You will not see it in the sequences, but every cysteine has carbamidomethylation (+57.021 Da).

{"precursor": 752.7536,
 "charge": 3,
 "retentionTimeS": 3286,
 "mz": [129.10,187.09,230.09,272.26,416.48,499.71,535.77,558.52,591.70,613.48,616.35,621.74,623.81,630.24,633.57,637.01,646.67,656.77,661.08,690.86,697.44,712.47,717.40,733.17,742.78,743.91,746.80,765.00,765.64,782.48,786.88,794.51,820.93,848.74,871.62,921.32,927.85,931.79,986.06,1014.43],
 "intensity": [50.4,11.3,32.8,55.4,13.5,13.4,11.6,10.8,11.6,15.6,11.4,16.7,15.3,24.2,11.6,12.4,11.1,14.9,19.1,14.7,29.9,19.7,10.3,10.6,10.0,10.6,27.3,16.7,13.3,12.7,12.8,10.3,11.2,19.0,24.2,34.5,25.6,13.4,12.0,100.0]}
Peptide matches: {"TKGEVTLTDNTLKLEGLPAQK": "highly likely, 90%"}
PTMs: none
Molecular formula: C98H170N26O34
Theoretical neutral mass: 2255.2373 Da
Matched intensity: 39%
Bond coverage: 6 of 20
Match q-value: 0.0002
Observed mass: 2255.239 Da
What each peak is: 613.48 y6, 656.77 y12 2+, 820.93 y15 2+, 871.62 y16 2+, 921.32 y17 2+, 1014.43 y19 2+, 230.09 b2, 616.35 b6, 129.10 y1-H2O, 712.47 b7-NH3

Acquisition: Biological source: Methylorubrum extorquens PA1. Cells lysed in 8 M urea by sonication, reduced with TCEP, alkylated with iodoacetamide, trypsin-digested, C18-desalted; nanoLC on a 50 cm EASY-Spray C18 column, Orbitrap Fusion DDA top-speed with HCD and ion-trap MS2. Sample details: strain: PA1; material: bacterial cells. Digestion enzyme: trypsin. Precursors were fragmented using HCD; instrument: Orbitrap Fusion. Fragment tolerance: 0.5 m/z.